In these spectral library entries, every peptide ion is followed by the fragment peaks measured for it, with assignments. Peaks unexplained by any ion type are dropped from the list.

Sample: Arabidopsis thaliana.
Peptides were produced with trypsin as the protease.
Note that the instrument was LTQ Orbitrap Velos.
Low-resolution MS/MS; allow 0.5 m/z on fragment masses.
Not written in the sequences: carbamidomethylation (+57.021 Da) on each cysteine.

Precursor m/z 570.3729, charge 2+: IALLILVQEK
[185.11 0.043] = b(2); [276.23 0.049] = y(2); [298.19 0.152] = b(3);
[356.22 0.334] = y(6)-H2O(2+); [383.21 0.166] = a(4); [404.22 0.214] = y(3);
[411.29 0.220] = b(4); [478.43 0.244] = y(8)(2+); [503.20 0.443] = y(4);
[561.54 1.000] = precursor-H2O(2+); [616.32 0.486] = y(5); [617.40 0.169] = y(5) isotope;
[637.43 0.335] = b(6); [638.39 0.136] = b(6) isotope; [729.44 0.448] = y(6);
[730.46 0.185] = y(6) isotope; [736.53 0.179] = b(7); [842.63 0.146] = y(7);
[843.59 0.068] = y(7) isotope; [864.65 0.061] = b(8); [865.66 0.023] = b(8) isotope;
[955.63 0.128] = y(8); [993.65 0.035] = b(9)
Reliability: 99%